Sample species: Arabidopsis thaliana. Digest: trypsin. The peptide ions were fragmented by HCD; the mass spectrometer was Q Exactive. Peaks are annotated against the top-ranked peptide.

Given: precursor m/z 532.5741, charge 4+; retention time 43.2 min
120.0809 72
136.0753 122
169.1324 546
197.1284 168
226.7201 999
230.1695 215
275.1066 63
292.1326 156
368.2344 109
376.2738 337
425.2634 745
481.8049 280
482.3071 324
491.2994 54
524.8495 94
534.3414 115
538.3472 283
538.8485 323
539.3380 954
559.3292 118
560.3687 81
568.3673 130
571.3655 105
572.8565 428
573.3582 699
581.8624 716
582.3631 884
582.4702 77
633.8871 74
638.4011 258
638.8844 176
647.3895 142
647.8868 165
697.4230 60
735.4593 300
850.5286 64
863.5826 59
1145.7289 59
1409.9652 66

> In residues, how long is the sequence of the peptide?
Residues: 12.

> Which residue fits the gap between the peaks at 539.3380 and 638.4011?
The residue matching the gap of 99.0631 is valine (V), residue mass 99.0684.

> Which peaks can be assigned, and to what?
120.0809	Imm-F
136.0753	Imm-Y
169.1324	int(VP-CO)
197.1284	int(VP)
230.1695	cleaved tag
368.2344	y4^2+
376.2738	y1
425.2634	b3^2+
481.8049	b4^2+
482.3071	b4^2+ 13C
538.3472	b5^2+
538.8485	b5^2+ 13C
539.3380	y2
572.8565	b6-H2O^2+
573.3582	b6-NH3^2+
581.8624	b6^2+
582.3631	b6^2+ 13C
638.4011	y3
647.3895	b7^2+
647.8868	b7^2+ 13C
735.4593	y4

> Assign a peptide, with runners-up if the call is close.
[+229.1629]-K[+229.1629]FDIISMVPVYK[+229.1629] - 0.99